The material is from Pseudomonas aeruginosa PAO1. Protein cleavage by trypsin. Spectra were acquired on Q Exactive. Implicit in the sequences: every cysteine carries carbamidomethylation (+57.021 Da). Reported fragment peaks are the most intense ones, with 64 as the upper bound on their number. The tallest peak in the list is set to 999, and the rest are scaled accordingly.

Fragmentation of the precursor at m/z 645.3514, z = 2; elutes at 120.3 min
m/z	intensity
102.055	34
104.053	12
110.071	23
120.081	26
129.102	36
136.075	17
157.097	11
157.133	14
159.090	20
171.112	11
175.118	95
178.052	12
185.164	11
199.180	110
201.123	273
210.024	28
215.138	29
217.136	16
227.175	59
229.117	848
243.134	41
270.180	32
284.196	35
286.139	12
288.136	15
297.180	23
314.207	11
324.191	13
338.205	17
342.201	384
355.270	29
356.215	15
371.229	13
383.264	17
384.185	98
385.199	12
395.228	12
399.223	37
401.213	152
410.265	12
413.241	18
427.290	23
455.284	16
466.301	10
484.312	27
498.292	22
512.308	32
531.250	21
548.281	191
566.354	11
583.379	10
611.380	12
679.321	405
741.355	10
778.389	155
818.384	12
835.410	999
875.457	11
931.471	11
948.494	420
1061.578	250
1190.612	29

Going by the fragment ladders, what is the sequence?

The neutral mass is 1288.688 Da for the 2+ precursor at m/z 645.3514.

y series, C-terminal residue first, counted from water plus a proton (19.018):
y1 175.118: +156.100 = R
y3 401.213: +226.095 = perhaps E + P (order unknown)
y4 548.281: +147.068 = F
y5 679.321: +131.040 = M
y6 778.389: +99.068 = V
y7 835.410: +57.021 = G
y8 948.494: +113.084 = L/I
y9 1061.578: +113.084 = L/I
y10 1190.612: +129.034 = E
From the last y ion to the whole peptide (MH+): 99.08 = V

b series from the N-terminal end, starting value H+ (1.007):
b2 229.117: +228.110 = perhaps D + L/I, or E + V, or M + P (order unknown)
b3 342.201: +113.084 = L/I
b4 455.284: +113.083 = L/I
b5 512.308: +57.024 = G
b6 611.380: +99.072 = V

Result: VELLGVMF<gap 226.095>R, incomplete where a mass is shown. Leu and Ile weigh the same, so both are written L.

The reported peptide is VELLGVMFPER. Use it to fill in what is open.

PE accounts for the 226.095 gap (calc. 226.095).
Calculated mass 1288.685 Da; observed 1288.688 Da.

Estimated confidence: 0.99
Fragment assignments:
immonium E 102.055
immonium M 104.053
immonium F 120.081
GV-28 internal 129.102
GV internal 157.097
LG internal 171.112
y1 175.118
LL-28 internal 199.180
a2 201.123
EL-28 internal 215.138
LL internal 227.175
b2 229.117
EL internal 243.134
LGV internal 270.180
LLG internal 284.196
GVM internal 288.136
a3 314.207
b3-18 324.191
ELL-18 internal 338.205
b3 342.201
ELL internal 356.215
LLGV internal 383.264
y3-17 384.185
y3 401.213
ELLG internal 413.241
a4 427.290
b4 455.284
a5 484.312
b5 512.308
y4-17 531.250
y4 548.281
a6 583.379
b6 611.380
y5 679.321
y6 778.389
y7-17 818.384
y7 835.410
y8-17 931.471
y8 948.494
y9 1061.578
y10 1190.612